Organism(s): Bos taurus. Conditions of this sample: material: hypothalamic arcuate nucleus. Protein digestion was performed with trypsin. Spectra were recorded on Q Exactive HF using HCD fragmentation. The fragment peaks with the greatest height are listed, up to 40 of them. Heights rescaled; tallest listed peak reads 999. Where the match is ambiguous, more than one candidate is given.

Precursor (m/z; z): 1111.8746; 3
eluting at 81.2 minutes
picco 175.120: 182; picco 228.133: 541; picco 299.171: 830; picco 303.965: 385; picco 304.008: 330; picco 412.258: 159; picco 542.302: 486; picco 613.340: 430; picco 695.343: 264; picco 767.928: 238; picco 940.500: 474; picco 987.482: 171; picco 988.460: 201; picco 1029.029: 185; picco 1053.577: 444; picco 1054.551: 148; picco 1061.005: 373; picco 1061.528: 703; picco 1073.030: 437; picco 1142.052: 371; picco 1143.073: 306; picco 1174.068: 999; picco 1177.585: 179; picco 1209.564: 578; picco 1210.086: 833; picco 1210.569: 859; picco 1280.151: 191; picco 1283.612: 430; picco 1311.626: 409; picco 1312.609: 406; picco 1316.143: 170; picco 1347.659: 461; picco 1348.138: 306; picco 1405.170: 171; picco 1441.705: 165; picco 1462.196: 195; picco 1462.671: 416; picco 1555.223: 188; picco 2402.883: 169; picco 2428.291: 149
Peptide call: VQALNDAGFAPEPAAVM(+15.99)GHSGEDLPMVAPGNVR
Match probability: 0.90
Runners-up: nothing close
Modified residues: oxidation on M17
Molecular formula: C143H225N41O47S2
Intensity explained: 47%
Backbone bonds with an ion: 13 of 32
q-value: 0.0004
Protein: Neuronal cell adhesion molecule (NRCAM, A0A3Q1M3L7)
Position in protein: 805-837
Order taken from the database: V1-Q2, N5-F9, P11-E12, P13-H19, S20-D23, P25-M26, P29-V32
Annotated peaks:
y1: 175.120
y5: 542.302
y6: 613.340
y9: 940.500
y10: 1053.577
y14: 1441.705
y21(2+): 1061.005
y23(2+): 1174.068
y24(2+): 1209.564
b2: 228.133
b3: 299.171
b4: 412.258
b10: 987.482
b26(2+): 1311.626
y23-CH4SO(2+): 1142.052
y24-CH4SO(2+): 1177.585
b7-NH3: 695.343